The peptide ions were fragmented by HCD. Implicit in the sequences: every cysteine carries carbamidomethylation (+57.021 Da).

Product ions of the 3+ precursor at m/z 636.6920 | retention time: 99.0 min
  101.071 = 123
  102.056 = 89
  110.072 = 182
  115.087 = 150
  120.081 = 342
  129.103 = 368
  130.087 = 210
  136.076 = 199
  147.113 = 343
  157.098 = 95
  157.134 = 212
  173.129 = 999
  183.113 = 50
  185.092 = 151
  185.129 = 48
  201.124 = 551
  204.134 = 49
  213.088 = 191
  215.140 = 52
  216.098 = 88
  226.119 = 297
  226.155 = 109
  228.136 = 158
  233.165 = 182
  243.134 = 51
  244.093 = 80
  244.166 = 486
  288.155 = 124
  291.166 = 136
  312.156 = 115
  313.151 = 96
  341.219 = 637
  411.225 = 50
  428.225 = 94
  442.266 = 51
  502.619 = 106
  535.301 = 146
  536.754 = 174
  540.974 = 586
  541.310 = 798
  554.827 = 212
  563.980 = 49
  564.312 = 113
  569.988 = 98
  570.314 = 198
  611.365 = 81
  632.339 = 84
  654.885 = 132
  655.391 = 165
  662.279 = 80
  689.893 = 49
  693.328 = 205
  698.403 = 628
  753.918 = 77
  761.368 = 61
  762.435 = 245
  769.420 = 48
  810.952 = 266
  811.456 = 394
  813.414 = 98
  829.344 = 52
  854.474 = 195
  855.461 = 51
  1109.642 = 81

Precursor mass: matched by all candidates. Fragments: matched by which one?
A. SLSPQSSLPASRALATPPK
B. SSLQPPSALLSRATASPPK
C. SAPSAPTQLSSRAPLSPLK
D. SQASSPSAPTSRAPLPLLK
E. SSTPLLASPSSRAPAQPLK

SLSPQSSLPASRALATPPK, choice A. Count the b and y ions that match: 13 for A, 6 for B, 1 for C, 3 for D and 2 for E.

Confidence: near certain
Identified fragments: 173.129 (a2), 541.310 (y16+++ isotope), 341.219 (y3), 698.403 (y14++), 540.974 (y16+++), 201.124 (b2), 244.166 (y2), 811.456 (y16++ isotope), 129.103 (y1-H2O), 147.113 (y1), 226.119 (internal PQ), 810.952 (y16++), 762.435 (y15++), 157.134 (internal AL-CO), 554.827 (y11++), 130.087 (y1-NH3), 854.474 (y17++), 655.391 (y13++ isotope), 185.092 (internal SP), 654.885 (y13++), 288.155 (b3), 101.071 (imm(Q)), 226.155 (y2-H2O), 569.988 (y17+++), 313.151 (internal SPQ), 157.098 (internal SP-CO), 216.098 (internal QS), 611.365 (y12++), 753.918 (y15-NH3++), 442.266 (y4), 183.113 (b2-H2O), 689.893 (y14-NH3++), 185.129 (internal AL)